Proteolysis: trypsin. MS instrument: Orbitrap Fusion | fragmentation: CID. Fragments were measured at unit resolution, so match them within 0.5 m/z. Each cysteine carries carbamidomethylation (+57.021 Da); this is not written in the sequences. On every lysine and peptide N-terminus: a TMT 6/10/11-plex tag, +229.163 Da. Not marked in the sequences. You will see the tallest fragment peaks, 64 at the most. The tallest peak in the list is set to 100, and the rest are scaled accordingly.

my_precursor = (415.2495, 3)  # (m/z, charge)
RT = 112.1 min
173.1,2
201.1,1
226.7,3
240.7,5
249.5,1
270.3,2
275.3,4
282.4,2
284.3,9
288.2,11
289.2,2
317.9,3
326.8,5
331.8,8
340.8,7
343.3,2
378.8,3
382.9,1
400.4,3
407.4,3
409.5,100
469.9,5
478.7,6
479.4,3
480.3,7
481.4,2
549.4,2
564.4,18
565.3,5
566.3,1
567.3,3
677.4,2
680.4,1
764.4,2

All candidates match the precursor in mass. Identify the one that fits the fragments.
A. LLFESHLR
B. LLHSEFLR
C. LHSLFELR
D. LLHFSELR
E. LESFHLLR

C = LHSLFELR. Matching the b and y ions to the spectrum gives 3 for A, 7 for B, 14 for C, 3 for D and 4 for E.

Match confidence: secure
Fragment matches: 240.7 [b2^2], 284.3 [b3^2], 288.2 [y2], 331.8 [b4-H2O^2], 340.8 [b4^2], 343.3 [b1], 409.5 [prec-H2O^3], 478.7 [b6^2], 480.3 [b2], 481.4 [b2 M+1], 549.4 [b3-H2O], 564.4 [y4], 565.3 [y4 M+1], 567.3 [b3], 677.4 [y5], 680.4 [b4], 764.4 [y6]